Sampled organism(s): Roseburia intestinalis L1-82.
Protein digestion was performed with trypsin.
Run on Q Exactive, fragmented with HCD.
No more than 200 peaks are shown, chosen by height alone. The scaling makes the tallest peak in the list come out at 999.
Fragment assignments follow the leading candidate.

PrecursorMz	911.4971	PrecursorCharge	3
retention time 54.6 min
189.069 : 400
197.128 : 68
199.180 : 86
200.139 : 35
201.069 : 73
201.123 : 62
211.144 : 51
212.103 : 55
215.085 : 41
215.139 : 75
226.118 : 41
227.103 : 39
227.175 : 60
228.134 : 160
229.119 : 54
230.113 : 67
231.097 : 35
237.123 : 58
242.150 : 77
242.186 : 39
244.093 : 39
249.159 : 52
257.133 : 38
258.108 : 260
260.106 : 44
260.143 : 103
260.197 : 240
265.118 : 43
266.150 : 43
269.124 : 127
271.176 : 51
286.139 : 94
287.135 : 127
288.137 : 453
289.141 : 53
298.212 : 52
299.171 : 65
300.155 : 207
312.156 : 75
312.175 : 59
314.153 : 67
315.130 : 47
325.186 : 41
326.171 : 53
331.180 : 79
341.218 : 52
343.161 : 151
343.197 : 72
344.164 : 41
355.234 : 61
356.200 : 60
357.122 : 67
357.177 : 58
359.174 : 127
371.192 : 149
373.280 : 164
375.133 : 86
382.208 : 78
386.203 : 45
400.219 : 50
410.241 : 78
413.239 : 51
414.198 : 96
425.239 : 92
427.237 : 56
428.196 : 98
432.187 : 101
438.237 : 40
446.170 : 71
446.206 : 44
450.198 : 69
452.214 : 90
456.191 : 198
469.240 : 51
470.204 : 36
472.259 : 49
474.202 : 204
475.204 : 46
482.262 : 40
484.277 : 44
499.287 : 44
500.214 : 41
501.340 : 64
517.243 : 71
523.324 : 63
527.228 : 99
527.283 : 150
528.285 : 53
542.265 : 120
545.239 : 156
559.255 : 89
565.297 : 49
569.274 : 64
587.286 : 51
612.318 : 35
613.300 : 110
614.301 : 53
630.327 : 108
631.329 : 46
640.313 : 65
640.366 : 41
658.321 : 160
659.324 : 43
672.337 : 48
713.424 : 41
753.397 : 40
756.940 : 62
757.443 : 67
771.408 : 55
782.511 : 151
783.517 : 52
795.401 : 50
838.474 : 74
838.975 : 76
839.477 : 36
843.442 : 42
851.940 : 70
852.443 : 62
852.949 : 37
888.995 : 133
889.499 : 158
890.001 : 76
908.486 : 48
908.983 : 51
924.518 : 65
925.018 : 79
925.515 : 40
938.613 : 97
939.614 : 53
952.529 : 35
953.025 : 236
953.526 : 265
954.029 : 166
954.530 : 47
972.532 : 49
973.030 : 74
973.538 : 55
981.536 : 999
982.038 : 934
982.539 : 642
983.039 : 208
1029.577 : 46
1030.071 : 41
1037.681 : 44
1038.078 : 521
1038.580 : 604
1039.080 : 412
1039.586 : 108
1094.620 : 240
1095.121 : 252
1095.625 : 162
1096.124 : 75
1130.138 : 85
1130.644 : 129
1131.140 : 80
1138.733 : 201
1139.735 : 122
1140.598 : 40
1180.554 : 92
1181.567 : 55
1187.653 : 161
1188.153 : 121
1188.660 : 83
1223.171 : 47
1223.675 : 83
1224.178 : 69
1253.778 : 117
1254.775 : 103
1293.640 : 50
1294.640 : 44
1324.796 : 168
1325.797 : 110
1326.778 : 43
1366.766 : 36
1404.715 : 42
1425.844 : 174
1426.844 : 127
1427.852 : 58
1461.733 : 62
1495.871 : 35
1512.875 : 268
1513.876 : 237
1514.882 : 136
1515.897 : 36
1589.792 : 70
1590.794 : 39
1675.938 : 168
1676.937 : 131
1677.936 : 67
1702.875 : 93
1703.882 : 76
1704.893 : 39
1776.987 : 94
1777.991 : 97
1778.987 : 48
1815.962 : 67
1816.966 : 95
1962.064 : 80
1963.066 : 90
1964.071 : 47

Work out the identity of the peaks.
260.197: y2 +IK, 373.280: y3 +L, 501.340: y4 +Q, 782.511: y7 +PAL, 938.613: y8 +R, 1037.681: y9 +V, 1138.733: y10 +T, 1324.796: y12 +AD, 1425.844: y13 +T, 713.424: y13²⁺, 1512.875: y14 +S, 756.940: y14²⁺, 1675.938: y15 +Y, 838.474: y15²⁺, 1776.987: y16 +T, 888.995: y16²⁺, 924.518: y17²⁺ +A, 953.025: y18²⁺ +G, 1962.064: y19 +G, 981.536: y19²⁺, 1038.078: y20²⁺ +L, 1094.620: y21²⁺ +L, 1130.138: y22²⁺ +A, 1187.653: y23²⁺ +D, 1223.171: y24²⁺ +A, 189.069: b2 +MG, 288.137: b3 +V, 359.174: b4 +A, 474.202: b5 +D, 545.239: b6 +A, 658.321: b7 +L, 771.408: b8 +L, 242.186: y2-H2O, 972.532: y19-H2O²⁺, 973.030: y19-NH3²⁺, 456.191: b5-H2O, 527.228: b6-H2O, 640.313: b7-H2O, 753.397: b8-H2O, 260.143: a3, 331.180: a4, 446.206: a5, 517.243: a6, 630.327: a7, 199.180: internal-LL-CO, 201.123: internal-TV, 212.103: internal-GAT-H2O, 227.175: internal-LL, 228.134: internal-GVA, 230.113: internal-GAT, 237.123: internal-TY-CO, 242.150: internal-LQ, 258.108: internal-ADA, 265.118: internal-TY, 286.139: internal-VAD, 287.135: internal-GGAT, 298.212: internal-ALL, 299.171: internal-LGGA, 300.155: internal-DAL, 341.218: internal-LLGG, 343.161: internal-GVAD, 355.234: internal-LQL, 357.177: internal-VADA, 371.192: internal-ADAL, 410.241: internal-PALQ, 413.239: internal-DALL, 523.324: internal-PALQL, 289.141: b3+i, 344.164: internal-GVAD+i, 475.204: b5+i, 631.329: a7+i, 659.324: b7+i, 757.443: y14²⁺+i, 783.517: y7+i, 838.975: y15²⁺+i, 839.477: y15²⁺+2i, 889.499: y16²⁺+i, 890.001: y16²⁺+2i, 925.018: y17²⁺+i, 925.515: y17²⁺+2i, 939.614: y8+i, 953.526: y18²⁺+i, 954.029: y18²⁺+2i, 954.530: y18²⁺+3i, 973.538: y19-NH3²⁺+i, 982.038: y19²⁺+i, 982.539: y19²⁺+2i, 983.039: y19²⁺+3i, 1038.580: y20²⁺+i, 1039.080: y20²⁺+2i, 1039.586: y20²⁺+3i, 1095.121: y21²⁺+i, 1095.625: y21²⁺+2i, 1096.124: y21²⁺+3i, 1130.644: y22²⁺+i, 1131.140: y22²⁺+2i, 1139.735: y10+i, 1188.153: y23²⁺+i, 1188.660: y23²⁺+2i, 1223.675: y24²⁺+i, 1224.178: y24²⁺+2i, 1325.797: y12+i, 1426.844: y13+i, 1427.852: y13+2i, 1513.876: y14+i, 1514.882: y14+2i, 1515.897: y14+3i, 1676.937: y15+i, 1677.936: y15+2i, 1777.991: y16+i, 1778.987: y16+2i, 1963.066: y19+i, 1964.071: y19+2i

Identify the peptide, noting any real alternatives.
MGVADALLGGATYSTADTVRPALQLIK
Probability correct: 99%

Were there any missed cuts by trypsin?
The peptide contains none.